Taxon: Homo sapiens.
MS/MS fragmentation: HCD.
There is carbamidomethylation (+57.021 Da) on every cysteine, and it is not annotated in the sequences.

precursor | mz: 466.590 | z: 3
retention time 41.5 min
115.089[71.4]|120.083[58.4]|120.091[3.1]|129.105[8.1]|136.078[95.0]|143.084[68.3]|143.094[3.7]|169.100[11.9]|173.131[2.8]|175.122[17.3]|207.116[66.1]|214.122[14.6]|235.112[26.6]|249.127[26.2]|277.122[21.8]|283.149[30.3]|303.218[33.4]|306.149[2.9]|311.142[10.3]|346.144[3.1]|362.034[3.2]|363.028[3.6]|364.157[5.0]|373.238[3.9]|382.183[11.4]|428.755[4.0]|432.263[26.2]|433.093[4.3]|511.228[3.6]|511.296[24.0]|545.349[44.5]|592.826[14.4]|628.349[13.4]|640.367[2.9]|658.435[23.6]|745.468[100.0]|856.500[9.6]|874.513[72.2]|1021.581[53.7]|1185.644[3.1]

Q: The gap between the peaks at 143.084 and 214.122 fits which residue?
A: The observed gap, 71.038, agrees with the residue mass of alanine (A), 71.037.

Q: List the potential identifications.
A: AAAYFESLLEKR, probability 0.99

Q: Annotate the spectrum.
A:
* 115.089 = a2
* 120.083 = Imm-F
* 136.078 = Imm-Y
* 143.084 = b2
* 175.122 = y1
* 207.116 = internal-AY-CO
* 214.122 = b3
* 235.112 = internal-AY
* 249.127 = internal-FE-CO
* 277.122 = internal-FE
* 283.149 = internal-YF-CO
* 303.218 = y2
* 306.149 = internal-AAY
* 311.142 = internal-YF
* 346.144 = internal-FES-H2O
* 364.157 = internal-FES
* 373.238 = y6++
* 382.183 = internal-AYF
* 428.755 = y7-H2O++
* 432.263 = y3
* 511.228 = internal-AYFE
* 511.296 = y8++
* 545.349 = y4
* 592.826 = y9++
* 628.349 = y10++
* 658.435 = y5
* 745.468 = y6
* 856.500 = y7-H2O
* 874.513 = y7
* 1021.581 = y8